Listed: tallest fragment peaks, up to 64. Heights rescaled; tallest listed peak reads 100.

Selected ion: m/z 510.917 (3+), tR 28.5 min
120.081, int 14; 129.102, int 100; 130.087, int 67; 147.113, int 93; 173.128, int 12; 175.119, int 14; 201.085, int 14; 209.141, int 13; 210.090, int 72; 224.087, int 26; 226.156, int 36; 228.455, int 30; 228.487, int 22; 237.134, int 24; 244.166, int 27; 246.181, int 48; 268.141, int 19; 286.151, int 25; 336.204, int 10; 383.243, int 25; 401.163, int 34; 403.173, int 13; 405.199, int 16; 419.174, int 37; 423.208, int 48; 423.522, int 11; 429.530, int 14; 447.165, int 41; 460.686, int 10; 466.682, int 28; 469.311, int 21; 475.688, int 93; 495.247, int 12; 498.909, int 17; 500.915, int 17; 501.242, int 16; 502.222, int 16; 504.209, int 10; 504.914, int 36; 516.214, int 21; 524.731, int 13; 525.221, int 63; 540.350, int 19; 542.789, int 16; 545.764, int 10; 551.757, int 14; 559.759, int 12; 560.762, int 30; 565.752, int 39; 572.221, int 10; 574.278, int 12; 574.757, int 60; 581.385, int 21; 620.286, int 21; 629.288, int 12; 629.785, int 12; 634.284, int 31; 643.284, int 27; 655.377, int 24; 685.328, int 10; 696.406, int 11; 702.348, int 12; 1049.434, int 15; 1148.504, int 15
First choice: ERHPGSFDVVHVK + an aluminium ion in place of three protons (+23.958 Da) (site open)
Assignment confidence: 0.90
Observed mass: 1529.729 Da
Interpreted peaks: y1 147.113, y2 246.181, y3 383.243, y5 581.385, y6 696.406, y10++ 542.789, b3 447.165, b3++ 224.087, b8++ 475.688, b9 1049.434, b9++ 525.221, b10 1148.504, b10++ 574.757, b11++ 643.284, y1-H2O 129.102, y1-NH3 130.087, b8-H2O++ 466.682, b9-H2O++ 516.214, b10-H2O++ 565.752, b11-H2O++ 634.284, a3 419.174, prec-H2O+++ 504.914, int. VH-CO 209.141, int. VH 237.134, int. VVH 336.204, int. PGSFD 504.209, imm F 120.081

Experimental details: Origin (species): Homo sapiens. Recorded for this sample: strain: HEK-293T; material: nuclear extract; extract: mNeonGreen-Trap immunoprecipitation. enzyme=trypsin. Instrument used: Orbitrap Exploris 480. Fragmentation used: HCD.